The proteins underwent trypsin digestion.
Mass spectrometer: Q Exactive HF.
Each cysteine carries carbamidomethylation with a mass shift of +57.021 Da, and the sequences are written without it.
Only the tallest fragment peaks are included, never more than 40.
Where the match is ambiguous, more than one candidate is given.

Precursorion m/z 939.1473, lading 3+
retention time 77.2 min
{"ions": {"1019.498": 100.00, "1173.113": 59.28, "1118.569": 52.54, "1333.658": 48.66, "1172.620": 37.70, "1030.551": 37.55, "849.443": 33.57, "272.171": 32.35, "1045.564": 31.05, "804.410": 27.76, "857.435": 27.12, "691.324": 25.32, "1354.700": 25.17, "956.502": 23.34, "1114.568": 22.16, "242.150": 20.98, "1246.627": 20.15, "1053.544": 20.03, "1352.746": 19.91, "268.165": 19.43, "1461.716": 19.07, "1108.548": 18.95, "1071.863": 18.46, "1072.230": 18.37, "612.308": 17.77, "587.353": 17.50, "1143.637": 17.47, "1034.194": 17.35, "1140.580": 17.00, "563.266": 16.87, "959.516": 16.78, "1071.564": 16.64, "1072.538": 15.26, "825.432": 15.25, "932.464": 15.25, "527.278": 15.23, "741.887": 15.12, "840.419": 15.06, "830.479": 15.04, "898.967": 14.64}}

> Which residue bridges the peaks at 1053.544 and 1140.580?
Delta = 87.036; match: serine (S) (residue mass 87.032).

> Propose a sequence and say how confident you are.
KHGNFIQDLSTLQSQVSQIQEESAK
Assignment confidence: 0.99
Runners-up: nothing close

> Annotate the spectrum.
1019.50 [y9] | 1118.57 [y10] | 1333.66 [y12] | 804.41 [y7] | 691.32 [y6] | 1354.70 [b12] | 242.15 [IQ internal] | 1246.63 [y11] | 1053.54 [b9] | 1461.72 [y13] | 612.31 [b11-18^2] | 1140.58 [b10] | 563.27 [y5] | 825.43 [b7] | 932.46 [y8] | 527.28 [b9^2] | 741.89 [b13^2] | 840.42 [b15-18^2] | 898.97 [b16^2]

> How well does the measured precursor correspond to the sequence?
Compared with the calculated m/z (939.1455), the error amounts to +1.9 ppm.

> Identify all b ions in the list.
b7, b9, b10, b12, b13 and b16.

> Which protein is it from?
Spectrin beta chain (A0A7M7QIP2), residues 1844 to 1868; number of other genes with the same peptide: 8.

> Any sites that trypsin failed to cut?
Count: 1. Location: after K1.